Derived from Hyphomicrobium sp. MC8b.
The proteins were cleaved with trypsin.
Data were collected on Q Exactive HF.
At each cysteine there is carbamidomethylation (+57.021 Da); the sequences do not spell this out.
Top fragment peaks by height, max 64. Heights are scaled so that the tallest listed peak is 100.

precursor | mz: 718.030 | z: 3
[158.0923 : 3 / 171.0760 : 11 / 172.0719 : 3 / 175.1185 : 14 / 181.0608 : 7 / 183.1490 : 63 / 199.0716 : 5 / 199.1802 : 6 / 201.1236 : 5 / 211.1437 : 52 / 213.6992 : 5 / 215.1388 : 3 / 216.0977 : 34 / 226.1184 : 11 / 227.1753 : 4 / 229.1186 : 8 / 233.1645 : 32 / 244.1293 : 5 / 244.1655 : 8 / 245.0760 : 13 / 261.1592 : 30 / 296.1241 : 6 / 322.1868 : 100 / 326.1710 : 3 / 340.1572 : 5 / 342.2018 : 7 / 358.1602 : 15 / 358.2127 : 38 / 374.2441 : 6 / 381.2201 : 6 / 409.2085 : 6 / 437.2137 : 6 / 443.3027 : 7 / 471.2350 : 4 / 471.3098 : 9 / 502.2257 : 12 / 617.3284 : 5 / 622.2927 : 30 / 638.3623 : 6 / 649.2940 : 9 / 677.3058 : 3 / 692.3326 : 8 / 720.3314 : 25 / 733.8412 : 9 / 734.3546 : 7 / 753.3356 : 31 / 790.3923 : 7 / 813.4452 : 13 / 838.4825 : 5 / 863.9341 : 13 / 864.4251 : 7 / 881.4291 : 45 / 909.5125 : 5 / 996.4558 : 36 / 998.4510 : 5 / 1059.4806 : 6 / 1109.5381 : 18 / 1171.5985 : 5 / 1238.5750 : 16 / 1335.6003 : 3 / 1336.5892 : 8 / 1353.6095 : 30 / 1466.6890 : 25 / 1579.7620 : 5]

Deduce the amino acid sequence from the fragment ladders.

Neutral mass 2151.068 Da (precursor m/z 718.030, 3+).

y series, C-terminal residue first, counted from water plus a proton (19.018):
y1 175.1185: +156.1007 = R
y2 322.1868: +147.0683 = F
y3 437.2137: +115.0269 = D
y5 622.2927: +185.0790 = a gap that could be A + N, or G + Q
y6 753.3356: +131.0429 = M
y7 881.4291: +128.0935 = K
y8 996.4558: +115.0267 = D
y9 1109.5381: +113.0823 = L/I
y10 1238.5750: +129.0369 = E
y11 1353.6095: +115.0345 = D
y12 1466.6890: +113.0795 = L/I
y13 1579.7620: +113.0730 = L/I
The last y ion falls 572.31 short of MH+, which corresponds to an unread stretch

Result: (572.31 Da)LLDELDKM(185.0790 Da)DFR, incomplete where a mass is shown. I and L are not distinguished.

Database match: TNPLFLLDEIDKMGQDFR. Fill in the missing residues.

TNPLF weighs 572.296, for the gap of 572.31.
GQ weighs 185.080, for the gap of 185.0790.
Its calculated mass is 2151.067 Da, and the precursor gives 2151.068.

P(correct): 99%
Ion assignments: 175.1185 y1, 322.1868 y2, 437.2137 y3, 622.2927 y5, 753.3356 y6, 881.4291 y7, 996.4558 y8, 1109.5381 y9, 1238.5750 y10, 1353.6095 y11, 677.3058 y11^2, 1466.6890 y12, 1579.7620 y13, 790.3923 y13^2, 216.0977 b2, 158.0923 y1-NH3, 1335.6003 y11-H2O, 1336.5892 y11-NH3, 199.0716 b2-NH3, 296.1241 b3-NH3, 409.2085 b4-NH3, 183.1490 internal PL-CO, 199.1802 internal LL-CO, 201.1236 internal LD-CO, 211.1437 internal PL, 227.1753 internal LL, 229.1186 internal LD, 233.1645 internal LF-CO, 244.1293 internal DK, 245.0760 internal DE, 261.1592 internal LF, 342.2018 internal LLD, 358.1602 internal LDE, 358.2127 internal PLF, 374.2441 internal LFL